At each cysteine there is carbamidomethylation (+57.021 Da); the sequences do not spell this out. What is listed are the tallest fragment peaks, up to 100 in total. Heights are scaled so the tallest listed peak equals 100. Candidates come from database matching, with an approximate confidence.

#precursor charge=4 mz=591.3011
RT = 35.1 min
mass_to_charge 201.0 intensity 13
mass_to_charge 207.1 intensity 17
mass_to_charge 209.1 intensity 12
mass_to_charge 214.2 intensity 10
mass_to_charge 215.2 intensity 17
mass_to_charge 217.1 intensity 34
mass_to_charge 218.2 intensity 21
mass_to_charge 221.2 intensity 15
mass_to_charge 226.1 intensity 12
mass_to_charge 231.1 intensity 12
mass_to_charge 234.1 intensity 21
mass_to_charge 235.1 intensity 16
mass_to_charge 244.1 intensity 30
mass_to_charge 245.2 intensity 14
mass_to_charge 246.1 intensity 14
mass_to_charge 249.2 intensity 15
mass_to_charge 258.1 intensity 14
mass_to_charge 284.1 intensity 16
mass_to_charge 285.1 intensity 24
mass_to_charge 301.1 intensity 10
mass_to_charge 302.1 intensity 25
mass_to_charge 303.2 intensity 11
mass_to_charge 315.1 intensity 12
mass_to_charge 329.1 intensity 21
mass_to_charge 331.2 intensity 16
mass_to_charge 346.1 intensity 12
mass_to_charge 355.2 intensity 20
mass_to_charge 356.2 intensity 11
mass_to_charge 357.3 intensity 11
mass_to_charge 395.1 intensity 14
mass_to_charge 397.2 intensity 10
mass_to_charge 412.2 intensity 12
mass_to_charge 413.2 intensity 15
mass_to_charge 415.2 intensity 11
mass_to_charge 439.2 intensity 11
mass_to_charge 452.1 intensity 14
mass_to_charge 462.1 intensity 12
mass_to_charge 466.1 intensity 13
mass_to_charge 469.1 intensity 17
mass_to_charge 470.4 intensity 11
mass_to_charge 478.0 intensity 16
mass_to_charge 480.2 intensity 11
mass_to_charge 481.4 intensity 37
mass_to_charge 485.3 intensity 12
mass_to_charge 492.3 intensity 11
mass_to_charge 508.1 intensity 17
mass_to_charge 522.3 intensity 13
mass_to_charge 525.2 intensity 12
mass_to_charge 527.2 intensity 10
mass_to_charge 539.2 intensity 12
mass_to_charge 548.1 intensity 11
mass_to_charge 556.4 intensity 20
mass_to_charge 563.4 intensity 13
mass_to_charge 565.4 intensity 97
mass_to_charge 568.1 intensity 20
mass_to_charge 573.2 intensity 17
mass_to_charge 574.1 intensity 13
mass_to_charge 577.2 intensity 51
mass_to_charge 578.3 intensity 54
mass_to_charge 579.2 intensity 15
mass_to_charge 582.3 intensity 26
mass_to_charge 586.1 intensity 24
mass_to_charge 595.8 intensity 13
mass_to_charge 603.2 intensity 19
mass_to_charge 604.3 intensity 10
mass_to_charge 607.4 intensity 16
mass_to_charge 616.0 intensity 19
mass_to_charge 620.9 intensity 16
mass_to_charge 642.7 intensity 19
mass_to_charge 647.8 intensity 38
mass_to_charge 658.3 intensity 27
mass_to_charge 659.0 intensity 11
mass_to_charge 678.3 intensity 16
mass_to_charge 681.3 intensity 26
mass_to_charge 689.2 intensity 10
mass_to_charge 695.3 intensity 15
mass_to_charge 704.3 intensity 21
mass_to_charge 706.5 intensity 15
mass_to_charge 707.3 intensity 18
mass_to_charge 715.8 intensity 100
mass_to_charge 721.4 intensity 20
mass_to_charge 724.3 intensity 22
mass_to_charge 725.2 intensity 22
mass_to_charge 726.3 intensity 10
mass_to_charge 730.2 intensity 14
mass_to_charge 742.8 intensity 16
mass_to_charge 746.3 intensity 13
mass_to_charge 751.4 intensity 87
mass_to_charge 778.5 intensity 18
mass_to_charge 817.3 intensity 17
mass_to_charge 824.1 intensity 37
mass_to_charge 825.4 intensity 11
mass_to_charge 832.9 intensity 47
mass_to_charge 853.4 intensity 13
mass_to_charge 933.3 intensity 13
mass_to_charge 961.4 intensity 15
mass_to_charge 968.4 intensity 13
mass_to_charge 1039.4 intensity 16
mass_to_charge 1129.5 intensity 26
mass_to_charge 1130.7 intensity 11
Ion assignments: b3 (285.1) | y3 (355.2) | y4 (469.1) | y8²⁺ (481.4) | b5 (485.3) | y10²⁺ (565.4) | y5 (582.3) | b6 (586.1) | y12²⁺ (658.3) | b7-H2O (681.3) | y6 (695.3) | y13²⁺ or b20³⁺ (715.8) | y14²⁺ (751.4) | y7 (824.1) | y15²⁺ (832.9) | b9 (933.3) | y8 (961.4) | y19²⁺ (1039.4) | y10 (1129.5) | y10 M+1 (1130.7)
Ranked matches:
1) GVQAETIYANGEPAHEILNHAK: confident
PTMs: none
Monoisotopic mass: 2361.1713 Da
Mass error: +1.7 ppm
Matched intensity: 34%
Bonds covered: 14 of 21
Protein match: Universal stress protein YxiE (yxiE, P42297)
Taxon: Bacillus subtilis
Neutral mass: 2361.175 Da
Residues whose order the peaks leave open: G1-Q3, A4-E5, G11-E12, P13-A14, H20-K22

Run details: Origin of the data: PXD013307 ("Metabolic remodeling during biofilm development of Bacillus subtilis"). The sample analysed here came from Bacillus subtilis subsp. subtilis NCIB 3610 = ATCC 6051 = DSM 10. The digest was prepared with trypsin. The data were collected using HCD fragmentation. Fragment masses are of low resolution, good to about 0.5 m/z.